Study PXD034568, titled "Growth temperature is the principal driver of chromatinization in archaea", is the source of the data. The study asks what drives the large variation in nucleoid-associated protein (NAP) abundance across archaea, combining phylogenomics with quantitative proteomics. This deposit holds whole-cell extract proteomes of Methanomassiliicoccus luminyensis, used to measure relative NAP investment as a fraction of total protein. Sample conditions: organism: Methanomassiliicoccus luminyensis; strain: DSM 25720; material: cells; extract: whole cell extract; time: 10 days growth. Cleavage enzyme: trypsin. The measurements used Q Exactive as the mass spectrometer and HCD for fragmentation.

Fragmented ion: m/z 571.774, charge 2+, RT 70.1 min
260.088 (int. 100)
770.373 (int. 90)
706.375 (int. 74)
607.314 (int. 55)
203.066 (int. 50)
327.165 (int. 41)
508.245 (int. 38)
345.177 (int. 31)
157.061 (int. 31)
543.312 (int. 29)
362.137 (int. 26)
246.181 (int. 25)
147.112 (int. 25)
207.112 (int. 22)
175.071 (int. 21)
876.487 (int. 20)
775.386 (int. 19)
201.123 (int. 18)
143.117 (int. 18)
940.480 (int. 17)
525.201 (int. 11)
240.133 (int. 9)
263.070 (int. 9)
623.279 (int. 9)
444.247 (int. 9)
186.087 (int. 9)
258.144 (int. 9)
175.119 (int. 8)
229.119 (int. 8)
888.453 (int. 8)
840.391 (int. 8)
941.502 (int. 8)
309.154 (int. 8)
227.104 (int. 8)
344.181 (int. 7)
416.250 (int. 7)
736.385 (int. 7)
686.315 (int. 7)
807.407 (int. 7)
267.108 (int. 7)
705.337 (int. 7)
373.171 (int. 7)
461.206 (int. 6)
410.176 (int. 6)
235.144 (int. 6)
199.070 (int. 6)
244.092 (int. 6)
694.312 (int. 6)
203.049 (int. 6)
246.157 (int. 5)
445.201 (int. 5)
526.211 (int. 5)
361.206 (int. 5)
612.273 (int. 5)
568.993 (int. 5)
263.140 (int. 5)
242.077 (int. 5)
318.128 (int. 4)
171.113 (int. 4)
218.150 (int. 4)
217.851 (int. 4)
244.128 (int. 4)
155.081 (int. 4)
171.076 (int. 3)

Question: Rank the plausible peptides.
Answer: SDGLYVM(ox)DVK [99%]

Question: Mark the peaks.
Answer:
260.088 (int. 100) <b3>
770.373 (int. 90) <y6>
706.375 (int. 74) <y6-64>
607.314 (int. 55) <y5>
203.066 (int. 50) <b2>
327.165 (int. 41) <?>
508.245 (int. 38) <y4>
345.177 (int. 31) <a4>
157.061 (int. 31) <?>
543.312 (int. 29) <y5-64>
362.137 (int. 26) <int(VM(ox)D)>
246.181 (int. 25) <y2>
147.112 (int. 25) <y1>
207.112 (int. 22) <?>
175.071 (int. 21) <a2>
876.487 (int. 20) <?>
775.386 (int. 19) <?>
201.123 (int. 18) <?>
143.117 (int. 18) <int(GL-28)>
940.480 (int. 17) <y8>
525.201 (int. 11) <int(YVM(ox)D)>
240.133 (int. 9) <?>
263.070 (int. 9) <int(M(ox)D)>
623.279 (int. 9) <?>
444.247 (int. 9) <y4-64>
186.087 (int. 9) <?>
258.144 (int. 9) <?>
175.119 (int. 8) <?>
229.119 (int. 8) <?>
888.453 (int. 8) <?>
840.391 (int. 8) <?>
941.502 (int. 8) <?>
309.154 (int. 8) <?>
227.104 (int. 8) <?>
344.181 (int. 7) <y3-17>
416.250 (int. 7) <?>
736.385 (int. 7) <?>
686.315 (int. 7) <?>
807.407 (int. 7) <?>
267.108 (int. 7) <?>
705.337 (int. 7) <?>
373.171 (int. 7) <b4>
461.206 (int. 6) <int(VM(ox)DV)>
410.176 (int. 6) <int(YVM(ox))>
235.144 (int. 6) <int(YV-28)>
199.070 (int. 6) <?>
244.092 (int. 6) <?>
694.312 (int. 6) <?>
203.049 (int. 6) <?>
246.157 (int. 5) <?>
445.201 (int. 5) <?>
526.211 (int. 5) <?>
361.206 (int. 5) <y3>
612.273 (int. 5) <?>
568.993 (int. 5) <?>
263.140 (int. 5) <int(YV)>
242.077 (int. 5) <b3-18>
318.128 (int. 4) <?>
171.113 (int. 4) <int(GL)>
218.150 (int. 4) <?>
217.851 (int. 4) <?>
244.128 (int. 4) <?>
155.081 (int. 4) <?>
171.076 (int. 3) <?>